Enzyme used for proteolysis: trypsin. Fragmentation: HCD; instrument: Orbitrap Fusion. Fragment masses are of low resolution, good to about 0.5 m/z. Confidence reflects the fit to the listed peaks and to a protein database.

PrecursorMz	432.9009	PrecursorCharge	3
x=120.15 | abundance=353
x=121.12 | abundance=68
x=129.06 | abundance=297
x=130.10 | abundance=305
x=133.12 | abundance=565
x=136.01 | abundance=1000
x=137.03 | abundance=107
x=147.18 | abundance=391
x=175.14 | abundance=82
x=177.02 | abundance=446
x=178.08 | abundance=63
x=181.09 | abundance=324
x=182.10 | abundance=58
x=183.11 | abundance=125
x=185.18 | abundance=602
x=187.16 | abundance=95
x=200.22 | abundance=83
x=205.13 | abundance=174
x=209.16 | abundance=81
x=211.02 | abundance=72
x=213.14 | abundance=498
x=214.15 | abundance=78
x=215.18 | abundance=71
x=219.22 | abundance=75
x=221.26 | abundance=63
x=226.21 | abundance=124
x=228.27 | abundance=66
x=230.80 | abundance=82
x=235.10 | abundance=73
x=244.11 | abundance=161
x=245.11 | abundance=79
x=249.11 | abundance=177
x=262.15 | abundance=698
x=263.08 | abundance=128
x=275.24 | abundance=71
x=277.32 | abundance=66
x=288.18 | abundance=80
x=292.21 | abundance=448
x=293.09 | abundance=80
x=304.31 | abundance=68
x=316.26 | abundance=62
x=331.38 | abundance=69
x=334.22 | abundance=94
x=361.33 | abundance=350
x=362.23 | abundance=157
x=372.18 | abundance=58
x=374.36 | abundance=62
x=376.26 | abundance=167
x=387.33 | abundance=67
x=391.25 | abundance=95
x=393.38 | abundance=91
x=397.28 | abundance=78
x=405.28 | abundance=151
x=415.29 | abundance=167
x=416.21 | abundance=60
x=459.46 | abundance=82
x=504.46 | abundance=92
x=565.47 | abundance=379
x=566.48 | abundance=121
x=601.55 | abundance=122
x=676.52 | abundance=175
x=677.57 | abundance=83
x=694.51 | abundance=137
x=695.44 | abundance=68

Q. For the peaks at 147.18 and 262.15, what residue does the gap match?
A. The gap comes to 114.97. The residue that fits is aspartate (D), residue mass 115.03.

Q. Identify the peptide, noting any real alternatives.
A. VLYQVEGFVDK (0.99)

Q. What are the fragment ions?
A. 120.15 is imm. F; 136.01 is imm. Y; 147.18 is y(1); 185.18 is a(2); 213.14 is b(2); 262.15 is y(2); 361.33 is y(3); 376.26 is b(3); 397.28 is y(7)^2; 504.46 is b(4); 565.47 is y(5); 566.48 is y(5)+i; 694.51 is y(6); 695.44 is y(6)+i

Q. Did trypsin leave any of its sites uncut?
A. There are none.

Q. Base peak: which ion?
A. m/z 136.01 is due to imm. Y, that is, the immonium ion of tyrosine.

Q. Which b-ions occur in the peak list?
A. b2, b3 and b4.